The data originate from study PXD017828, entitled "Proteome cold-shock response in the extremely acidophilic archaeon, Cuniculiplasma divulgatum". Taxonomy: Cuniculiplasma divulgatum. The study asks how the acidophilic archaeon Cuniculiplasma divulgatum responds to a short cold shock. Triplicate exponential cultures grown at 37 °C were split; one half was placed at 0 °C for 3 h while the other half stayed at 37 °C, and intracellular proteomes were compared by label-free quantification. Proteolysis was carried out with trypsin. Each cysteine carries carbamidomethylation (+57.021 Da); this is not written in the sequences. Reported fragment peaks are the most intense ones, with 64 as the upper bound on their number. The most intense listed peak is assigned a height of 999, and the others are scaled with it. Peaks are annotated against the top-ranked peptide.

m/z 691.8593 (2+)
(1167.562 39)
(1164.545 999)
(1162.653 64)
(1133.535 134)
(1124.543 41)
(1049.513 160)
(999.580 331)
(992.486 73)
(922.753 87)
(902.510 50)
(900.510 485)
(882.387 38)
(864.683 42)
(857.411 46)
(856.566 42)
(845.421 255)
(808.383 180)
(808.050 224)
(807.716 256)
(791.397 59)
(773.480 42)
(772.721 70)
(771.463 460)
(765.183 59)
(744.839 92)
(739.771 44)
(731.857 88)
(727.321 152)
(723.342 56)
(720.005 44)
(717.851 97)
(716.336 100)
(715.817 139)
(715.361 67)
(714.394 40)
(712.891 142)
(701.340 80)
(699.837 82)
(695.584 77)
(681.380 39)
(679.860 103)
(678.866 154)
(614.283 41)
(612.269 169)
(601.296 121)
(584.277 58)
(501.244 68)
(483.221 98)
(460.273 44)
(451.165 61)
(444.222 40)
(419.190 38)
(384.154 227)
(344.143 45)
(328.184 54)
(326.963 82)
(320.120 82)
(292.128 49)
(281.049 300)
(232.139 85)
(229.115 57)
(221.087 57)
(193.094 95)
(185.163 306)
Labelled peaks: 460.273: y4, 771.463: y7, 900.510: y8, 999.580: y9, 1162.653: y10, 384.154: b3, 483.221: b4, 612.269: b5, 193.094: a2, 584.277: a5
Rank 1: GYYVEPTIIEAK
Certainty: 90%
Runners-up: none in contention
Modifications: none
Elemental formula: C65H99N13O20
Calculated mass: 1381.7129 Da
Precursor mass error: -6.4 ppm
Cleavages seen: 5 of 11
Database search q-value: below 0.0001
Protein: NAD-dependent aldehyde dehydrogenase (CPM_0623, A0A1N5TPY2)
Protein positions: 380-391
Species: Cuniculiplasma divulgatum